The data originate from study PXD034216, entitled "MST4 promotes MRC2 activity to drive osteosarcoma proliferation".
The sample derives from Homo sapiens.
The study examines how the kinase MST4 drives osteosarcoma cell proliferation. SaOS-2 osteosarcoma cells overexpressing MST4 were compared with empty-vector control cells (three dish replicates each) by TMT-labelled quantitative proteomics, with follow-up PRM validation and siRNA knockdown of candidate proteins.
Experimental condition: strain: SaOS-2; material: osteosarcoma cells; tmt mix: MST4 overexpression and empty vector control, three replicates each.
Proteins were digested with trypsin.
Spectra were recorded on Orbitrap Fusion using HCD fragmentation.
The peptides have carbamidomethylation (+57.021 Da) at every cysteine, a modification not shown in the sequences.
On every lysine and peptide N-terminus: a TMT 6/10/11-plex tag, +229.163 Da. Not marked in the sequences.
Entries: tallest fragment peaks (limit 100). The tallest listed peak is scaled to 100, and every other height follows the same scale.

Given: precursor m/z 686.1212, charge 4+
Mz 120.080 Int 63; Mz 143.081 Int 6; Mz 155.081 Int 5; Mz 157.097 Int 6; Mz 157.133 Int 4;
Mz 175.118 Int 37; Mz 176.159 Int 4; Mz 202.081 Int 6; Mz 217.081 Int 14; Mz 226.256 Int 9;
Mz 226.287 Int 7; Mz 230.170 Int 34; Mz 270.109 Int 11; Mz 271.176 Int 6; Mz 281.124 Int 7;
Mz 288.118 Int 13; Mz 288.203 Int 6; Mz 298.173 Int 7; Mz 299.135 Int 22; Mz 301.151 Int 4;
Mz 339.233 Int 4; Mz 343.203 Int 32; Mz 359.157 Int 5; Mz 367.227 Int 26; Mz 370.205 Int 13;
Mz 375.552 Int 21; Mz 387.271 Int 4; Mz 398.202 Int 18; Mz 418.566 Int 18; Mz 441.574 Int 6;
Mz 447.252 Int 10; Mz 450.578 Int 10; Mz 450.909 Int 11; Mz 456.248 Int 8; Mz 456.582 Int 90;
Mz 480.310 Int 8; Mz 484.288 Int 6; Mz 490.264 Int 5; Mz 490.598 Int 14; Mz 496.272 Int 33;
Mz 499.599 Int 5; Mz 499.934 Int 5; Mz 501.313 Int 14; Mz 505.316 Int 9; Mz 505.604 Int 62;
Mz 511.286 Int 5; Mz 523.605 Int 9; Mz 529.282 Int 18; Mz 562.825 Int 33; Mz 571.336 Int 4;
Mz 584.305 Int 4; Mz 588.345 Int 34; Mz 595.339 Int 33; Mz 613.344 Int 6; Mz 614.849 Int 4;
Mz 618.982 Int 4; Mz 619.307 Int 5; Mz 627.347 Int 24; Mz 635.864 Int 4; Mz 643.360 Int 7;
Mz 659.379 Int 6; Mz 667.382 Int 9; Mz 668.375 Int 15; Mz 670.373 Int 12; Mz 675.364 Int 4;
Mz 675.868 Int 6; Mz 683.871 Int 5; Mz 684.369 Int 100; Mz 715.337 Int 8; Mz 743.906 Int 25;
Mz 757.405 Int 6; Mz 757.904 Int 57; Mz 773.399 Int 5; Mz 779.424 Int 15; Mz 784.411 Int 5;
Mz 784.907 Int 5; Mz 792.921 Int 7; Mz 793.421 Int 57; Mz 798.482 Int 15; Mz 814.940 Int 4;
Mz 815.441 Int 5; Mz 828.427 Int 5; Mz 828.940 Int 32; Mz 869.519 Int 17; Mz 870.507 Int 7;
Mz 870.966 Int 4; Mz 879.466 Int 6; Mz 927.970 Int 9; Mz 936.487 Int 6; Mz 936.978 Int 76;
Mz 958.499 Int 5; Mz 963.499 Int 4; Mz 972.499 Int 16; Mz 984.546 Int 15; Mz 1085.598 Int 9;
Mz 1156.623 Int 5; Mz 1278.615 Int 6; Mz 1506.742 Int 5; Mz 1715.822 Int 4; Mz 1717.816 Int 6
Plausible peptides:
1. HLDGKDENFAATDAIPSNVLR, very strong, 99%
Mods: only the fixed ones | Chemical formula: C114[13C]8H195N31[15N]2O38 | Matched intensity: 77% | Protein match: M-phase phosphoprotein 8 (MPHOSPH8, Q99549)
Assignments: b8^2 684.369, b8^3 456.582, b13^2 936.978, imm F 120.080, b9^3 505.604, b9^2 757.904, b10^2 793.421, y1 175.118, y5 588.345, tag ion 230.170, b3 595.339, b6^2 562.825, y6^2 343.203, b11^2 828.940, b1 367.227, b7^2 627.347, int. PSN 299.135, b6^3 375.552, int. PSNV 398.202, b10^3 529.282, b7^3 418.566, y8 869.519, b14^2 972.499, y9 984.546, y7 798.482, y6-NH3 668.375, int. TD 217.081, y4 501.313, int. ATD 288.118, int. ATD-H2O 270.109, b13-H2O^2 927.970, y6-H2O 667.382, y10 1085.598, b5^2 505.316, b2 480.310, int. PSN-H2O 281.124, b3^2 298.173, y2-NH3 271.176, b12^2 879.466, y2 288.203, int. AA 143.081, b8-H2O^2 13C 675.868, y4-NH3 484.288, int. SN 202.081, b10-NH3^2 784.907, int. PSNVL 511.286, int. AATD 359.157, y11 1156.623, b10-H2O^2 784.411, int. SNV 301.151, a1 339.233, y16-NH3 1715.822, y3 387.271, b8-H2O^2 675.364, b14-H2O^2 963.499